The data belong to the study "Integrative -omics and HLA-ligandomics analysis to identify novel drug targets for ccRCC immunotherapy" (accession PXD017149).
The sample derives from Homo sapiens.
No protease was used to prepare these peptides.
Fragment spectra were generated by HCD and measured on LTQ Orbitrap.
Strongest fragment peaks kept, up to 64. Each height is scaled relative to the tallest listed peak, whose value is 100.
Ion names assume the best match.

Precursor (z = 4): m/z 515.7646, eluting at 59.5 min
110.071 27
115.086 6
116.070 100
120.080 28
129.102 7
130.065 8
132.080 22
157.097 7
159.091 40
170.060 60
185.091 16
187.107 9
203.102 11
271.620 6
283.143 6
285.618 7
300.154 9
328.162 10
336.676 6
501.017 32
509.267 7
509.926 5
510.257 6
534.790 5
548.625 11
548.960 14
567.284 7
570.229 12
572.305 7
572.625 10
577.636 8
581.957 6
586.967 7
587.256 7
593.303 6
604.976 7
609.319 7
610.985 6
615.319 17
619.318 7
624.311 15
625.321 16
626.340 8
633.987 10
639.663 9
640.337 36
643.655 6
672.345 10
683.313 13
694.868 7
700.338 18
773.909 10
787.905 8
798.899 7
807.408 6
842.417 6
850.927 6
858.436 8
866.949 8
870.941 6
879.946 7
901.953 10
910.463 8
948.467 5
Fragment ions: {"y1 +P": 116.07, "y2 +S": 203.10, "y3 +P": 300.15, "y10²⁺": 624.31, "y15³⁺": 625.32, "b4": 587.26, "b5 +L": 700.34, "b9²⁺": 593.30, "b12²⁺ +WKN": 807.41, "y2-H2O": 185.09, "b4-NH3": 570.23, "b4-NH3²⁺": 285.62, "b5-NH3": 683.31, "b12-NH3²⁺": 798.90, "a5": 672.35, "immonium F": 120.08, "immonium W": 159.09}
Ranking: {"WDRELISERWKNFPSP": "very strong"}
Modifications: none
Monoisotopic mass: 2059.0276 Da
Backbone bonds with an ion: 9 of 15
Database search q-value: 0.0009
Protein match: Hemopexin (HPX, P02790)
Residues: 81-96
Species: Homo sapiens